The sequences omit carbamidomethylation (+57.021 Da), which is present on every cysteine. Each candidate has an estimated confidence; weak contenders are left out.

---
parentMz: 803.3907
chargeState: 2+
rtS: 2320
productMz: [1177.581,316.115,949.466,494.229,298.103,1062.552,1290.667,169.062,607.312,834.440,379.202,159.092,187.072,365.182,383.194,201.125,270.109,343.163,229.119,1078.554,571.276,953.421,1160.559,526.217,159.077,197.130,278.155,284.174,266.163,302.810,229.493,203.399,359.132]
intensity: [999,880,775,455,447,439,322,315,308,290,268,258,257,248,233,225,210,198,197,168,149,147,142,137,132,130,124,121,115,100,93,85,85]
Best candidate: EGEIDIDNLIDTMK
Estimated probability: 99%
Next best: nothing close
Calculated mass: 1604.7604 Da
Observed mass: 1604.767 Da
Peak labels:
a2: 159.077
b2-H2O: 169.062
b2: 187.072
int(ID-CO): 201.125
int(ID): 229.119
y2: 278.155
b3-H2O: 298.103
b3: 316.115
int(IDN): 343.163
y3: 379.202
y4: 494.229
b5-H2O: 526.217
y5: 607.312
y7: 834.440
y8: 949.466
y9: 1062.552
y10-NH3: 1160.559
y10: 1177.581
y11: 1290.667

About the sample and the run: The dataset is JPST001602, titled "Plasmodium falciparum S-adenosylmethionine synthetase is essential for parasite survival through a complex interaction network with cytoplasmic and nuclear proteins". Experimental condition: organism: Plasmodium falciparum; strain: NF54; extract: streptavidin pull-down of biotinylated proteins; method: nanoLC-MS/MS Orbitrap Exploris 480 DDA positive mode. Protein cleavage by trypsin. Fragmentation was done with HCD.